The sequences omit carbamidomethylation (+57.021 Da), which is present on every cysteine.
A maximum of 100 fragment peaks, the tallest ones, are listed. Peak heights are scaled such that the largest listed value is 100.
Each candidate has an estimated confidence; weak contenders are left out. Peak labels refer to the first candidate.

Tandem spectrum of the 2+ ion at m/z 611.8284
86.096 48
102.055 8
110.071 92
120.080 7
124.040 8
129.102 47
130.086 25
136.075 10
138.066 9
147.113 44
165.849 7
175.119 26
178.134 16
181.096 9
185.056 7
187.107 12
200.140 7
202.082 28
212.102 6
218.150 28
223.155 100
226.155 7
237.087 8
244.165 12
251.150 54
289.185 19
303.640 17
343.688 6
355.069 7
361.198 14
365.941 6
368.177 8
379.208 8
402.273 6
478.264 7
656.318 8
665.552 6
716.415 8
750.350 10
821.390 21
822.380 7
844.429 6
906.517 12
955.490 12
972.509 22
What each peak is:
ion	m/z
L/I immonium	86.10
E immonium	102.06
H immonium	110.07
y1-H2O	129.10
y1-NH3	130.09
y1	147.11
y2-H2O	200.14
y2	218.15
a2	223.16
b2	251.15
y3	289.19
b3-H2O	361.20
b3	379.21
y4	402.27
b6	750.35
b7	821.39
y9-NH3	955.49
y9	972.51
Candidates:
- HIQQNEALAAK (prob. 99%)
Modified residues: none
Elemental formula: C52H87N17O17
Mass error: -3.5 ppm
Intensity explained: 68%
Backbone bonds with an ion: 7 of 10
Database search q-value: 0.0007
Source protein: Mitochondrial import inner membrane translocase subunit Tim9 (TIMM9, Q9Y5J7)
Protein positions: 71-81
Species: Homo sapiens

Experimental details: The study's record names Caenorhabditis elegans and Homo sapiens. Proteins were cut into peptides with trypsin. Acquisition details: instrument Q Exactive HF, fragmentation HCD.